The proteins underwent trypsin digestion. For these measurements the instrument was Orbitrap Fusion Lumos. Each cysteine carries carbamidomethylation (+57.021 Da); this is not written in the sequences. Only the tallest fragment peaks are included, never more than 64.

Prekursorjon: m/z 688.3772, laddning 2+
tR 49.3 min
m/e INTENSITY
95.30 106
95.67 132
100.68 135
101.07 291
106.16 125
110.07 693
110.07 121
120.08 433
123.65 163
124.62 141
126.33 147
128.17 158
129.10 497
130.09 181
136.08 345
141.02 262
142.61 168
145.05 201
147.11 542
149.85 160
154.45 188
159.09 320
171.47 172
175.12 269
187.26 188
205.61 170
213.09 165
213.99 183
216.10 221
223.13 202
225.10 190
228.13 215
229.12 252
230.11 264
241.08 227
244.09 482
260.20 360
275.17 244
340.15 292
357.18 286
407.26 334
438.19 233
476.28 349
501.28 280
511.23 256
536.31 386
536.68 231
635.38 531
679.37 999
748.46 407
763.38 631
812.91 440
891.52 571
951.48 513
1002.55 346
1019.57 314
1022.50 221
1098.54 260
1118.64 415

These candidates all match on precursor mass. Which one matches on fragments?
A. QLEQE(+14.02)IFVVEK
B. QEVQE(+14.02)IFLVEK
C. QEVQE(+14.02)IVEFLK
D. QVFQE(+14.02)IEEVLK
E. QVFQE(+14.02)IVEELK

Select C (QEVQE(+14.02)IVEFLK). Looking at matched b and y ions, we get 1 for A, 7 for B, 10 for C, 4 for D and 4 for E.

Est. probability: 90%
Matched peaks: 101.07 = a1 | 120.08 = immonium F | 129.10 = y1-18 | 130.09 = y1-17 | 147.11 = y1 | 228.13 = int. VQ | 229.12 = int. EV | 230.11 = a2 | 241.08 = b2-17 | 260.20 = y2 | 340.15 = b3-17 | 357.18 = b3 | 407.26 = y3 | 501.28 = y8-18^2 | 536.31 = y4 | 635.38 = y5 | 679.37 = prec-18^2 | 748.46 = y6 | 891.52 = y7 | 951.48 = b8-18 | 1002.55 = y8-17 | 1019.57 = y8 | 1098.54 = b9-18 | 1118.64 = y9